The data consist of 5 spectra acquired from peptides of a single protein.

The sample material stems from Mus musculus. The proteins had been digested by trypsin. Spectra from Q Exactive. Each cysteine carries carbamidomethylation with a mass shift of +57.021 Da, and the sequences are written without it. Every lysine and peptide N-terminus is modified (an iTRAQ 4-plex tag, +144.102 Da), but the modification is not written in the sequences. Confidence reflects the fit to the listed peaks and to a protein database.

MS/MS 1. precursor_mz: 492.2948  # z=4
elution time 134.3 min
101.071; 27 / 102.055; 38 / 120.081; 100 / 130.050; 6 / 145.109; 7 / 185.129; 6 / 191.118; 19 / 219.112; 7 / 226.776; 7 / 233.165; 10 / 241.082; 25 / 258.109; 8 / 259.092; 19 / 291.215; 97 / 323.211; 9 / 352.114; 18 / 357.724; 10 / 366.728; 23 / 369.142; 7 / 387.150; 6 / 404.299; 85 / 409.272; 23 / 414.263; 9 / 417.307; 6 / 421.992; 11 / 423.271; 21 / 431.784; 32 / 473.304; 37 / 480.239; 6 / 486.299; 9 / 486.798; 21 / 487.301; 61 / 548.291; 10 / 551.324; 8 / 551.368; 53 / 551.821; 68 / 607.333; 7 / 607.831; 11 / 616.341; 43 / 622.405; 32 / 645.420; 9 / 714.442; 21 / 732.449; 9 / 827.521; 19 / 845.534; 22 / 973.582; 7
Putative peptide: KVESLQEEIAFLK, probability 99%
Marked peaks: y1 (291.215), y2 (404.299), y3 (551.368), y4 (622.405), b1 (417.307), b3 (645.420), b3^2 (323.211), b4 (732.449), b4^2 (366.728), b5 (845.534), b5^2 (423.271), b6^2 (487.301), b7^2 (551.821), b8^2 (616.341), b4-18 (714.442), b4-18^2 (357.724), b5-18 (827.521), b5-18^2 (414.263), b8-18^2 (607.333), b8-17^2 (607.831), int(IA) (185.129), int(AF-28) (191.118), int(AF) (219.112), int(EE-18) (241.082), int(QE) (258.109), int(EE) (259.092), int(QEE-18) (369.142), int(QEE) (387.150), immonium Q (101.071), immonium E (102.055), immonium F (120.081), tag ion (145.109)

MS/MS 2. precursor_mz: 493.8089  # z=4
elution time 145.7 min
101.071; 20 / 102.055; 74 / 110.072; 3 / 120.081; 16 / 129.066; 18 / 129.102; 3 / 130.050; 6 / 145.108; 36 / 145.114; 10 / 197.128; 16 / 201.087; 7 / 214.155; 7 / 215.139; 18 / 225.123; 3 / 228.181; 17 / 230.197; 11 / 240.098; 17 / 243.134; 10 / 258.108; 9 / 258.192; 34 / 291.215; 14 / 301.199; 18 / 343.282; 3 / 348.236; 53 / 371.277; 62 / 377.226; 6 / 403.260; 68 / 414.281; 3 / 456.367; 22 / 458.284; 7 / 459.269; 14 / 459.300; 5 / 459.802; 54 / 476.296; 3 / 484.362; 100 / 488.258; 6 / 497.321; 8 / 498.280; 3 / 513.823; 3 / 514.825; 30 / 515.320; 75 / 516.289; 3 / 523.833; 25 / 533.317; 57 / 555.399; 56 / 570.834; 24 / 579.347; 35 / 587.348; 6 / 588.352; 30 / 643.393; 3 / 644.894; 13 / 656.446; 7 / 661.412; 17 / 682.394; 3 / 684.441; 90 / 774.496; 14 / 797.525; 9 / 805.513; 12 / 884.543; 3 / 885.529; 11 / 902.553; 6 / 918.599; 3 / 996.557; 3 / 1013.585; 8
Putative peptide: ILLAELEQLKGQGK, probability 99%
Marked peaks: y1 (291.215), y2 (348.236), y3 (476.296), y4 (533.317), y5 (805.513), y5^2 (403.260), y6 (918.599), y6^2 (459.802), y7^2 (523.833), y8^2 (588.352), y9^2 (644.894), b1 (258.192), b2 (371.277), b3 (484.362), b4 (555.399), b5 (684.441), b6 (797.525), y3-18 (458.284), y3-17 (459.269), y4-17 (516.289), y7-17^2 (515.320), y8-18^2 (579.347), a1 (230.197), a2 (343.282), a3 (456.367), a5 (656.446), int(AE) (201.087), int(EL-28) (215.139), int(EL-18) (225.123), int(EQ-18) (240.098), int(EL) (243.134), int(EQ) (258.108), int(EQLK) (643.393), immonium Q (101.071), immonium E (102.055), tag ion (145.108)

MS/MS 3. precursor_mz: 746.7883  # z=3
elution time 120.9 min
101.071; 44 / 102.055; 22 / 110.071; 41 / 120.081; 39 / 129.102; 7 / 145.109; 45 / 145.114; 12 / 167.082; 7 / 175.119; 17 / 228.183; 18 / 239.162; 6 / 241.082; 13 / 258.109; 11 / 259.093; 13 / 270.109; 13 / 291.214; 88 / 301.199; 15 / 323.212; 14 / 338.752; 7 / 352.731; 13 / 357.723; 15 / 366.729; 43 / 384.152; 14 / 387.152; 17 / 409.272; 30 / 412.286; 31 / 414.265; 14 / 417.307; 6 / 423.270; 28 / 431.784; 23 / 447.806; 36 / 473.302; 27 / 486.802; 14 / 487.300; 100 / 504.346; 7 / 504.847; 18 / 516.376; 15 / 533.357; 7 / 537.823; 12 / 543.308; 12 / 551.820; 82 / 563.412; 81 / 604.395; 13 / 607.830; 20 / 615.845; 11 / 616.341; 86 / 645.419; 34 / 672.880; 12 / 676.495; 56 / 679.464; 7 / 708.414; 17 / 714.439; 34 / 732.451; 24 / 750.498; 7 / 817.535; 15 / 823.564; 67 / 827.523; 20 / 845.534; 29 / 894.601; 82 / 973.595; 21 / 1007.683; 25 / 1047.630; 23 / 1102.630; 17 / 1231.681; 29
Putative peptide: KVESLQEEIAFLKK, probability 99%
Marked peaks: y1 (291.214), y2 (563.412), y3 (676.495), y3^2 (338.752), y4 (823.564), y4^2 (412.286), y5 (894.601), y5^2 (447.806), y6 (1007.683), y6^2 (504.346), b1 (417.307), b2 (516.376), b3 (645.419), b3^2 (323.212), b4 (732.451), b4^2 (366.729), b5 (845.534), b5^2 (423.270), b6 (973.595), b6^2 (487.300), b7 (1102.630), b7^2 (551.820), b8 (1231.681), b8^2 (616.341), b9^2 (672.880), b4-18 (714.439), b4-18^2 (357.723), b5-18 (827.523), b5-18^2 (414.265), b7-17^2 (543.308), b8-17^2 (607.830), a5 (817.535), int(EE-18) (241.082), int(QE) (258.109), int(EE) (259.093), int(QEE) (387.152), int(FLK) (533.357), int(AFLK) (604.395), immonium Q (101.071), immonium E (102.055), immonium F (120.081), tag ion (145.109)

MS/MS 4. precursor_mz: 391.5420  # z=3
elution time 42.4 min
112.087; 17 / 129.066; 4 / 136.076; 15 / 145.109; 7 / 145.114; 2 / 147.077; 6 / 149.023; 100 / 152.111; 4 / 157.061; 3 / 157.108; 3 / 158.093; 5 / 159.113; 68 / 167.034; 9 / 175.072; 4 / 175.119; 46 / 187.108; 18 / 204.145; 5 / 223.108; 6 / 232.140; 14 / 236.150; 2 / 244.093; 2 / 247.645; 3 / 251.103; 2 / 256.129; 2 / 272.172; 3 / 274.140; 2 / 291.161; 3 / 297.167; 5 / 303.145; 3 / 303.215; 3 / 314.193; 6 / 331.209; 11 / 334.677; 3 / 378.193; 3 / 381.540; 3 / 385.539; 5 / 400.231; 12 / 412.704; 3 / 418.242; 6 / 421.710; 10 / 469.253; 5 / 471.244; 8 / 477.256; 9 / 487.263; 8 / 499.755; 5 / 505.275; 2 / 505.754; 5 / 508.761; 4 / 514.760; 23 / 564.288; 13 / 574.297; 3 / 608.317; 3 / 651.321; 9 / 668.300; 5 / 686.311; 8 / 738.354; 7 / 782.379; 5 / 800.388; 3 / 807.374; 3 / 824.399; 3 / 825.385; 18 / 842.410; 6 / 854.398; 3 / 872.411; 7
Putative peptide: SVSSSSYRR, probability 99%
Marked peaks: y1 (175.119), y3^2 (247.645), y4^2 (291.161), y5^2 (334.677), y6^2 (378.193), y7^2 (421.710), y8^2 (471.244), b1 (232.140), b2 (331.209), b3 (418.242), b4 (505.275), b8^2 (499.755), y1-18 (157.108), y1-17 (158.093), y2-17 (314.193), y3-17 (477.256), y4-17 (564.288), y5-17 (651.321), y6-17 (738.354), y7-17 (825.385), y7-18^2 (412.704), b3-18 (400.231), b4-18 (487.263), b5-18 (574.297), a1 (204.145), a2 (303.215), precursor-18^3 (385.539), int(SS-28) (147.077), int(SS-18) (157.061), int(VS-28) (159.113), int(SS) (175.072), int(VS) (187.108), int(SY-28) (223.108), int(SY) (251.103), int(VSS-18) (256.129), int(VSS) (274.140), immonium R-17 (112.087), immonium Y (136.076), tag ion (145.109)

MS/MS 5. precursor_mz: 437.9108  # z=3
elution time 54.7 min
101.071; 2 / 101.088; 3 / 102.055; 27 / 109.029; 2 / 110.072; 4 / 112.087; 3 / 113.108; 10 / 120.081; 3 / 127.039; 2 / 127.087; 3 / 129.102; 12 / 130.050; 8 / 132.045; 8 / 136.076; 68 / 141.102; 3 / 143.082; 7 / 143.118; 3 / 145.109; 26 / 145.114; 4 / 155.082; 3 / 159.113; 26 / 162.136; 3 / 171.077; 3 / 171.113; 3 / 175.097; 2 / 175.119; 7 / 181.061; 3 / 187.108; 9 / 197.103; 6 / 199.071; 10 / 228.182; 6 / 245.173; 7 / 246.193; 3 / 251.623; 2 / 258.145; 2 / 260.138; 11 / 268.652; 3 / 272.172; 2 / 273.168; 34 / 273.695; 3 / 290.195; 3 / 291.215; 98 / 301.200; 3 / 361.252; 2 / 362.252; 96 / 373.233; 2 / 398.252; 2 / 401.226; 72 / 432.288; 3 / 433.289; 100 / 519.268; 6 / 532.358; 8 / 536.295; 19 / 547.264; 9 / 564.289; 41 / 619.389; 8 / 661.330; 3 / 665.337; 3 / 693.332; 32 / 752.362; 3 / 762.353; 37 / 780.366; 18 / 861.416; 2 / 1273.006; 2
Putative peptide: QQYESVAAK, probability 99%
Marked peaks: y1 (291.215), y2 (362.252), y3 (433.289), y4 (532.358), y5 (619.389), b1 (273.168), b2 (401.226), b3 (564.289), b4 (693.332), b5 (780.366), b3-17 (547.264), b5-18 (762.353), b6-18 (861.416), a1 (245.173), a2 (373.233), a3 (536.295), a4 (665.337), int(AA) (143.082), int(VA-28) (143.118), int(SV-28) (159.113), int(VA) (171.113), int(SV) (187.108), int(SVA) (258.145), immonium Q (101.071), immonium E (102.055), immonium Y (136.076), tag ion (145.109)

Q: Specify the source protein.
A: Vimentin (Vim, P20152).

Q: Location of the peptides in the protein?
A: SVSSSSYRR (5-13), ILLAELEQLKGQGK (130-143), KVESLQEEIAFLK (223-235), KVESLQEEIAFLKK (223-236), QQYESVAAK (274-282).

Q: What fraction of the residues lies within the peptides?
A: 46 of 466 residues; coverage 10%.